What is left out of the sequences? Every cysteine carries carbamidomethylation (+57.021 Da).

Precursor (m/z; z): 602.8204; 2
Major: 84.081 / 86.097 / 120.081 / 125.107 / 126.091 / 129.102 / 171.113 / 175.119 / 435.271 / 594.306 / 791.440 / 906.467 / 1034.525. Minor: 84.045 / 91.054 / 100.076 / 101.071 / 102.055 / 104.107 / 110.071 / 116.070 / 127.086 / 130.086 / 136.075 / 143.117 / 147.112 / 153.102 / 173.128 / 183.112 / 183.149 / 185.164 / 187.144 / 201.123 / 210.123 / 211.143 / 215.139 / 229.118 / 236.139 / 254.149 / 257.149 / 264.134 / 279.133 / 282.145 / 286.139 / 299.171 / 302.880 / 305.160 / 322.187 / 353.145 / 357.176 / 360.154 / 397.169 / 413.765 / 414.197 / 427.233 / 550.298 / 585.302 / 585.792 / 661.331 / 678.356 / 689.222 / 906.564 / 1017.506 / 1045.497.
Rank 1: (+42.01)-KQDLQDLFR
Estimated probability: 90%
Mods: acetylation on the N-terminus
Cleavages seen: 8 of 8
Protein: Carnitine O-palmitoyltransferase 1, muscle isoform (Cpt1b, Q924X2)
Protein's organism: Mus musculus
Order not fixed by the main ion series: none
Peak annotations:
175.119: y1
322.187: y2
435.271: y3
550.298: y4
678.356: y5
791.440: y6
906.467: y7
1034.525: y8
171.113: b1
299.171: b2
414.197: b3
305.160: y2-NH3
661.331: y5-NH3
1017.506: y8-NH3
282.145: b2-NH3
397.169: b3-NH3
143.117: a1
594.306: prec-NH3²⁺
201.123: int(DL-CO)
229.118: int(DL)
357.176: int(QDL)
84.045: immonium Q-NH3
84.081: immonium K-NH3
86.097: immonium L/I
101.071: immonium Q
120.081: immonium F

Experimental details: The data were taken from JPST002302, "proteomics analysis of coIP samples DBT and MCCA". The biological material was derived from Mus musculus. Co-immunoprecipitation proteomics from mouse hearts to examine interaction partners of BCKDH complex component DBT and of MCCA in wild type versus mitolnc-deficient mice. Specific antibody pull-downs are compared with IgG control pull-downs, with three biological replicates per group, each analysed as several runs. Sample conditions: genotype: wild type; treatment: IgG control pull-down. Peptides were produced with trypsin as the protease. Instrument = Q Exactive; fragmentation = HCD.